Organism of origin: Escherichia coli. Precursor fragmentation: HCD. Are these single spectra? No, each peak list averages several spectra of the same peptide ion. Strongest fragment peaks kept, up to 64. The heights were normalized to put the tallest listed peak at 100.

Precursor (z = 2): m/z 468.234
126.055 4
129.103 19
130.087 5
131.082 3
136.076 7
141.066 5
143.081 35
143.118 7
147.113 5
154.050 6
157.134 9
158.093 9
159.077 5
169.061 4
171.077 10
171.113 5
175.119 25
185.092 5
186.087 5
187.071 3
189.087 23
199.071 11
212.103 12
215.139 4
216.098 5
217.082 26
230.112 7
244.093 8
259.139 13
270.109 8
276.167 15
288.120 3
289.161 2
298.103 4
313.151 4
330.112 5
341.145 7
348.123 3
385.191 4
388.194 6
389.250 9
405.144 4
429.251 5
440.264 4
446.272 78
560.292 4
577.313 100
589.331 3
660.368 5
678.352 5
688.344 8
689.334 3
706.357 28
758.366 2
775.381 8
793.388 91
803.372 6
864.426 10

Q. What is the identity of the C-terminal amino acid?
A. R, arginine.

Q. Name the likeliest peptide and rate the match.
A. AASEMGITR
P(correct): 99%

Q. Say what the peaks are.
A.
* 131.082 = internal AS-CO
* 141.066 = internal AS-H2O
* 143.081 = b2
* 143.118 = internal GI-CO
* 158.093 = y1-NH3
* 159.077 = internal AS
* 171.113 = internal GI
* 175.119 = y1
* 189.087 = internal SE-CO
* 199.071 = internal SE-H2O
* 212.103 = b3-H2O
* 215.139 = internal IT
* 217.082 = internal SE
* 230.112 = b3
* 259.139 = y2-NH3
* 270.109 = internal ASE-H2O
* 276.167 = y2
* 288.120 = internal ASE
* 289.161 = y5++
* 330.112 = internal SEM-H2O
* 341.145 = b4-H2O
* 348.123 = internal SEM
* 388.194 = y7-H2O++
* 389.250 = y3
* 405.144 = internal SEMG
* 446.272 = y4
* 560.292 = y5-NH3
* 577.313 = y5
* 688.344 = y6-H2O
* 689.334 = y6-NH3
* 706.357 = y6
* 775.381 = y7-H2O
* 793.388 = y7
* 864.426 = y8